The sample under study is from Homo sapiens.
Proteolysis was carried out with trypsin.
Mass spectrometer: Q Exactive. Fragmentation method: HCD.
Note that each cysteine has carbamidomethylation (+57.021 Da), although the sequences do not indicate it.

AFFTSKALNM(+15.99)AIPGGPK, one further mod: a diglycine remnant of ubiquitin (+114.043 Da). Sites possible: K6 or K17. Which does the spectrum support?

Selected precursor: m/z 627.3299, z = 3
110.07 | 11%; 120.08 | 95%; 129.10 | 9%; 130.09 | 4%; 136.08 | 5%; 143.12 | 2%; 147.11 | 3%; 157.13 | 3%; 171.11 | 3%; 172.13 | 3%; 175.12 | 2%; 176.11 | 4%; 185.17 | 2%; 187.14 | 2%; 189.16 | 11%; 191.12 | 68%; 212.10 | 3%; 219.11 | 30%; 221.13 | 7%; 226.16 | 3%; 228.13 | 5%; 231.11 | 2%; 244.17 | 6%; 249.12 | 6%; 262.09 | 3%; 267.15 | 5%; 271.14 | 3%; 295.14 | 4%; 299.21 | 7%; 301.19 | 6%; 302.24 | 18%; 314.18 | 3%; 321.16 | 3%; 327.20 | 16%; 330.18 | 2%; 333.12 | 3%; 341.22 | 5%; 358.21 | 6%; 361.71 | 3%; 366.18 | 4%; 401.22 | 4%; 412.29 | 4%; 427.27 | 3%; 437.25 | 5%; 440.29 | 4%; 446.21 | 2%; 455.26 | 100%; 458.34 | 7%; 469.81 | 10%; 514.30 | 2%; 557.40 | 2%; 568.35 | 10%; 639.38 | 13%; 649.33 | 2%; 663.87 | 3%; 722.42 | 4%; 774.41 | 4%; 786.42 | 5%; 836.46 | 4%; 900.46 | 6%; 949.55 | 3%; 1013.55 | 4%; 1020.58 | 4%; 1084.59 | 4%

Modified at K6: AFFTSK(+114.04)ALNM(+15.99)AIPGGPK. What is seen for y5 at 455.26, y6 at 568.35 and y7 at 639.38 fits K6 and does not fit K17.

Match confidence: near certain, 99%
Interpreted peaks: 455.26 -> y5, 120.08 -> immonium F, 191.12 -> a2, 219.11 -> b2, 639.38 -> y7, 568.35 -> y6, 129.10 -> y1-H2O, 221.13 -> internal-FT-CO, 301.19 -> y3, 244.17 -> y2, 358.21 -> y4, 900.46 -> y9, 249.12 -> internal-FT, 786.42 -> y8, 228.13 -> y5 2+, 1084.59 -> y11, 836.46 -> y9-CH4SO, 1013.55 -> y10, 722.42 -> y8-CH4SO, 366.18 -> b3, 130.09 -> y1-NH3, 1020.58 -> y11-CH4SO, 401.22 -> internal-SK(+114.04)A, 212.10 -> internal-PGG, 949.55 -> y10-CH4SO, 262.09 -> internal-NM(+15.99), 226.16 -> y2-H2O, 427.27 -> internal-K(+114.04)AL, 314.18 -> internal-K(+114.04)A, 333.12 -> internal-NM(+15.99)A, 147.11 -> y1, 663.87 -> y12 2+, 330.18 -> internal-SK(+114.04), 231.11 -> internal-FT-H2O, 514.30 -> internal-SK(+114.04)AL, 446.21 -> internal-ALNM(+15.99)